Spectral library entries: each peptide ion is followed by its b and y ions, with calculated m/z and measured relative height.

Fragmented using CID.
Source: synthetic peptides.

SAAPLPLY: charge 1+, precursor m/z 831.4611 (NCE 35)
295.17 [2] "y2"
392.22 [71] "y3"
440.25 [16] "b5"
505.30 [1] "y4"
537.30 [2] "b6"
602.35 [100] "y5"
650.39 [42] "b7"
673.39 [26] "y6"

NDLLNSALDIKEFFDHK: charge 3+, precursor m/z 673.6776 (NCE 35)
230.08 [5] "b2"
284.17 [4] "y2"
343.16 [18] "b3"
399.20 [2] "y3"
411.69 [2] "y6++"
456.25 [7] "b4"
475.74 [1] "y7++"
532.28 [5] "y8++"
546.27 [2] "y4"
570.29 [2] "b5"
599.33 [3] "b11++"
646.34 [29] "y10++"
657.32 [5] "b6"
663.85 [9] "b12++"
681.86 [5] "y11++"
693.34 [2] "y5"
725.37 [13] "y12++"
737.38 [1] "b13++"
782.39 [77] "y13++"
822.38 [4] "y6"
838.94 [100] "y14++"
841.44 [3] "b8"
868.43 [3] "b15++"
895.48 [35] "y15++"
936.96 [2] "b16++"
952.99 [3] "y16++"
956.47 [3] "b9"
1063.56 [2] "y8"
1069.55 [3] "b10"

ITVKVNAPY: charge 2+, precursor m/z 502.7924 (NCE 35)
182.08 [4] "y1"
215.14 [10] "b2"
279.13 [76] "y2"
350.17 [14] "y3"
363.73 [2] "b7++"
395.73 [1] "y7++"
412.26 [17] "b8++"
442.30 [4] "b4"
446.25 [2] "y8++"
464.21 [3] "y4"
541.37 [4] "b5"
563.28 [2] "y5"
655.41 [18] "b6"
691.38 [11] "y6"
726.45 [100] "b7"
790.45 [37] "y7"
823.50 [2] "b8"
891.49 [6] "y8"

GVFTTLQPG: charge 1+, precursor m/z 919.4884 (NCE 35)
301.15 [1] "y3"
506.26 [2] "b5"
515.28 [1] "y5"
619.34 [17] "b6"
747.40 [100] "b7"
844.46 [5] "b8"
862.47 [5] "y8"

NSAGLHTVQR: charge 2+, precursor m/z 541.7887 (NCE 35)
175.12 [9] "y1"
202.08 [14] "b2"
273.12 [13] "b3"
303.18 [15] "y2"
320.68 [12] "y5++"
330.14 [13] "b4"
341.17 [3] "b7++"
377.22 [3] "y6++"
390.70 [1] "b8++"
402.25 [18] "y3"
405.73 [16] "y7++"
441.25 [80] "y8++"
443.22 [10] "b5"
484.77 [39] "y9++"
503.29 [55] "y4"
580.28 [19] "b6"
640.35 [100] "y5"
681.33 [6] "b7"
753.44 [15] "y6"
780.40 [7] "b8"
810.46 [60] "y7"
881.50 [17] "y8"
908.46 [12] "b9"